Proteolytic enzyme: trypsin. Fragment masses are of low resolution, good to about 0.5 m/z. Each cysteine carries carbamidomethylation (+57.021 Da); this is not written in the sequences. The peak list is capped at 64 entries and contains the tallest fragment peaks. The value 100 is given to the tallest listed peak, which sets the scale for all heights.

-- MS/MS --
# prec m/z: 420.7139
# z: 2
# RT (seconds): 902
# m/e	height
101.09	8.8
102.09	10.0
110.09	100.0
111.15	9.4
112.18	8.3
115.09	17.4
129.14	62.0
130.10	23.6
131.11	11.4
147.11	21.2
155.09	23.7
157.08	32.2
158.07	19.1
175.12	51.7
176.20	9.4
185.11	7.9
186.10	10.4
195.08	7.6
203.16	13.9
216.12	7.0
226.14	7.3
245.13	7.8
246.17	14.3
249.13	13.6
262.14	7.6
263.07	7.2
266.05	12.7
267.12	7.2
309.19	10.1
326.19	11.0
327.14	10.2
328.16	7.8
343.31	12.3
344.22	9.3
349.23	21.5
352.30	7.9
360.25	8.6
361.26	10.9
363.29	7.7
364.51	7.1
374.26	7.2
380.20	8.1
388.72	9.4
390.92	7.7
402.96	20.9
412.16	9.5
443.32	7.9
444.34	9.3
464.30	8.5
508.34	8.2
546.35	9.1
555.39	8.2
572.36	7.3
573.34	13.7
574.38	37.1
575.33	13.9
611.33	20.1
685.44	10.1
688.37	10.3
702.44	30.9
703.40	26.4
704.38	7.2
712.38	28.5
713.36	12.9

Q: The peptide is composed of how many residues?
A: The peptide has 7 residues.

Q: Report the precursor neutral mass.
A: Evaluating 2 × (m/z − 1.00728) gives 839.413 Da.

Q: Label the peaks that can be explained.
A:
ion	m/z
a1+	101.09
y1-H2O+	157.08
y1+	175.12
y2-NH3+	245.13
y2+	262.14
y3+ or a3+	349.23
b3-NH3+	360.25
y4+	464.30
y5+	611.33
y6+	712.38
y6+ isotope	713.36

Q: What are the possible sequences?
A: KTFDSSR (99%)

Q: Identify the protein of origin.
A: Zinc finger C2HC domain-containing protein 1A (Zc2hc1a, Q8BJH1), residues 47 to 53.

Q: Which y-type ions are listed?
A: y1, y2, y4, y5 and y6.

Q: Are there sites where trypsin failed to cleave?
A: Yes, 1: after K1.

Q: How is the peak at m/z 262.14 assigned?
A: m/z 262.14 corresponds to y2+, i.e. the last 2 residues (SR), charge 1+.